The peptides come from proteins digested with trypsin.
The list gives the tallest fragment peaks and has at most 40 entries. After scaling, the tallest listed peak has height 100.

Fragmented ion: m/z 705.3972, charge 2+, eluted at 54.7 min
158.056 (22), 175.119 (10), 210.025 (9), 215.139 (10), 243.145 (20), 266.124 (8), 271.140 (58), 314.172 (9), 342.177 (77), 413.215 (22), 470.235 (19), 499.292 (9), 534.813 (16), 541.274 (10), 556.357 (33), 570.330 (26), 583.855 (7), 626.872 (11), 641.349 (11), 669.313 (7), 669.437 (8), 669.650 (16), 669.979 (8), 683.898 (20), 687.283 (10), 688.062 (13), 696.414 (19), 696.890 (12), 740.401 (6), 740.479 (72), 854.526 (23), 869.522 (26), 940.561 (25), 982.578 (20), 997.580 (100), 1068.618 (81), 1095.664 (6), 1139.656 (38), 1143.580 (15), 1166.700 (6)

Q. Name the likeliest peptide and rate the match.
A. (+43.01)-NIAAGAEPINLKR [highly likely]

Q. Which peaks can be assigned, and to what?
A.
158.06	b1
175.12	y1
243.15	a2
271.14	b2
342.18	b3
413.22	b4
470.24	b5
499.29	y9++
534.81	y10++
541.27	b6
570.33	y11++
626.87	y12++
696.89	p-NH3++
740.48	y6
869.52	y7
940.56	y8
997.58	y9
1068.62	y10
1139.66	y11

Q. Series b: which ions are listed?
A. b1, b2, b3, b4, b5 and b6.

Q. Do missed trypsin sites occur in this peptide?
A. 1, C-terminal to K12.

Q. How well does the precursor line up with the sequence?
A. Taking 705.3966 as the calculated m/z, the error equals +0.8 ppm.

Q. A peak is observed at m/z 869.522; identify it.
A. The annotation at m/z 869.522 is y7, which stands for the last 7 residues (EPINLKR), charge 1+.